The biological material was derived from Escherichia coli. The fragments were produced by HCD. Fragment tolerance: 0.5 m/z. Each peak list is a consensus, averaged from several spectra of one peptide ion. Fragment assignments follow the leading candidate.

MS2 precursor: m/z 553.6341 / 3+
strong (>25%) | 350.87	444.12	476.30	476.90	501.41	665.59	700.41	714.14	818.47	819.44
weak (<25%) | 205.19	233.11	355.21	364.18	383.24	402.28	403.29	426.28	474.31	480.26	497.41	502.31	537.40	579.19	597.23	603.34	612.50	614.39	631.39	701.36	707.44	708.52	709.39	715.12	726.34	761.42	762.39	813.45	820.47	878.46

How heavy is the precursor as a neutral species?
1657.880 Da, found by subtracting 1.00728 from the m/z and multiplying the difference by 3.

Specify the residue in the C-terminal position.
Arginine, written R.

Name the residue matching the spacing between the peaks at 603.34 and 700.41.
The gap equals 97.07 and corresponds to proline (P), which has a residue mass of 97.05.

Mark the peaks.
474.31 y4, 603.34 y5, 700.41 y6, 350.87 y6 2+, 355.21 y9 3+, 665.59 y12 2+, 444.12 y12 3+, 714.14 y13 2+, 476.30 y13 3+, 233.11 b2, 597.23 b6, 480.26 b9 2+, 205.19 a2, 701.36 y6 iso1

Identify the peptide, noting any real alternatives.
{"MTPPGLDKL[Label:13C(6)]PEAVER": "99%"}